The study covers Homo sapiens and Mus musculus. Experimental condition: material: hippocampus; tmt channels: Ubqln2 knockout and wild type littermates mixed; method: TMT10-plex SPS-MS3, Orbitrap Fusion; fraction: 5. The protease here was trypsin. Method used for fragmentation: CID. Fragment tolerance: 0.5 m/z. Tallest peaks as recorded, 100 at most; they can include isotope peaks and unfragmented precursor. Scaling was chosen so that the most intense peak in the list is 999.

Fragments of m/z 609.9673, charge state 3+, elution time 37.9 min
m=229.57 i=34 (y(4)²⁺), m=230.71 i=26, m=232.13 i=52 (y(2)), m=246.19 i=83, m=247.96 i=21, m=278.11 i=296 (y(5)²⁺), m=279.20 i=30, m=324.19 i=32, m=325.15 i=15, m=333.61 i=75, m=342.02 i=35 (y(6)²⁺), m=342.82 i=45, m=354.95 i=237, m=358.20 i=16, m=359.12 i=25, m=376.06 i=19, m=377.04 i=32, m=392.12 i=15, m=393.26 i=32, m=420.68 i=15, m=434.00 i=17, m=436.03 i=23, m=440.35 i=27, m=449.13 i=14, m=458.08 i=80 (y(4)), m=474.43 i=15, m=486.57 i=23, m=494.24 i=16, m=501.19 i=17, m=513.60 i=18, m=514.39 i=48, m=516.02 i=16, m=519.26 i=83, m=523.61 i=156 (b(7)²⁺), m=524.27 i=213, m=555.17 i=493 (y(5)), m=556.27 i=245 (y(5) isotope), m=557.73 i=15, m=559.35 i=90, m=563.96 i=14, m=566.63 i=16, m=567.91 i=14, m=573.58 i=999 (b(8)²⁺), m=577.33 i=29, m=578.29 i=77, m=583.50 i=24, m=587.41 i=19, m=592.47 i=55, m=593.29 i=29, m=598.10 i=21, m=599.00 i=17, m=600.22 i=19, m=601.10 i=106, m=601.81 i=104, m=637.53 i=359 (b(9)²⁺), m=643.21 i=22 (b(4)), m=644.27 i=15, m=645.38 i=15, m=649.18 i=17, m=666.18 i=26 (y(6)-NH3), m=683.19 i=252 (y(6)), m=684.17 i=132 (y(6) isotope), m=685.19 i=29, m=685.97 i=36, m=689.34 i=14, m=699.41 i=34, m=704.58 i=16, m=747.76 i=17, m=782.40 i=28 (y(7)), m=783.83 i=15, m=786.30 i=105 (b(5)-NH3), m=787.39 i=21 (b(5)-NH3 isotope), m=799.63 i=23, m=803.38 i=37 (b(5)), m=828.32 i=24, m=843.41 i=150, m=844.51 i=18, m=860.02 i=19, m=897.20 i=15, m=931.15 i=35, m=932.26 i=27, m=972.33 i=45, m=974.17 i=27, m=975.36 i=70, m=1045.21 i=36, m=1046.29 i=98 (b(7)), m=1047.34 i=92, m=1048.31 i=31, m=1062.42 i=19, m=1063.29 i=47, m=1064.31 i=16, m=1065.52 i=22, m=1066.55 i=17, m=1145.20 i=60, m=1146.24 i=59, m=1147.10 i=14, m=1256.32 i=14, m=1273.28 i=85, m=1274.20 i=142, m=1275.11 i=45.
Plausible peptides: {"(tmt)-VGQEC(cam)QDVQPPEGR": 0.99}
Modified residues: a TMT 6/10/11-plex tag on the N-terminus and carbamidomethylation on C5
Explained intensity: 52%
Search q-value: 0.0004
Protein: Pleckstrin homology domain-containing family B member 1 (Plekhb1, Q9QYE9)
Taxon: Mus musculus
Measured neutral mass: 1826.880 Da